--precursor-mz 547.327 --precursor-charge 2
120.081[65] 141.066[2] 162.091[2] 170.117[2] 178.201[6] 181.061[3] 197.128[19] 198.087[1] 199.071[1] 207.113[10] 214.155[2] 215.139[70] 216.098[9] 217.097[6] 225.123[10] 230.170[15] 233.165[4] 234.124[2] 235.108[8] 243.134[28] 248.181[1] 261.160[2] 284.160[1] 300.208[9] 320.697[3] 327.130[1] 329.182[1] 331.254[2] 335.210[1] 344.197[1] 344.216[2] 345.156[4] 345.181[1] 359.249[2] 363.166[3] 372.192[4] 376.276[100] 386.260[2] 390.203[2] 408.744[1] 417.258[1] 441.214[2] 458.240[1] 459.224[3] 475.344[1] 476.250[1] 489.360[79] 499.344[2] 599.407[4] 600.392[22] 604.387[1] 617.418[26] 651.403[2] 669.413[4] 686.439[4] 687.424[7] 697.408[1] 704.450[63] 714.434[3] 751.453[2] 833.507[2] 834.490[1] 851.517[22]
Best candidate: ELFSQIK(+229.16), 99%
Modifications: a TMT 6/10/11-plex tag on K7
Calculated mass: 1092.6382 Da
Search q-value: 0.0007
Precursor neutral mass: 1092.639 Da
Order taken from the database: E1-L2
Matched peaks: 120.08 (F immonium), 198.09 (int SQ-H2O), 207.11 (int FS-CO), 215.14 (a2), 216.10 (int SQ), 217.10 (int FS-H2O), 225.12 (b2-H2O), 230.17 (tag ion), 233.17 (int LF-CO), 235.11 (int FS), 243.13 (b2), 261.16 (int LF), 329.18 (int SQI), 344.22 (y4-NH3²⁺), 345.16 (int FSQ-H2O), 359.25 (y1-NH3), 363.17 (int FSQ), 372.19 (b3-H2O), 376.28 (y1), 390.20 (b3), 417.26 (y5-H2O²⁺), 459.22 (b4-H2O), 476.25 (int LFSQ), 489.36 (y2), 599.41 (y3-H2O), 600.39 (y3-NH3), 617.42 (y3), 686.44 (y4-H2O), 687.42 (y4-NH3), 704.45 (y4), 833.51 (y5-H2O), 834.49 (y5-NH3), 851.52 (y5)

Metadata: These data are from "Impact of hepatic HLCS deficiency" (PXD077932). The sample was prepared from Mus musculus. Sample details: run type: fraction series; material: liver; genotype: Hlcs floxed; time: 24 h fasted; tmt mix: eGFP-injected control and iCre-injected Hlcs liver knockout; fraction: 13. Protease for the digest: trypsin. Acquired on Orbitrap Fusion Lumos with HCD.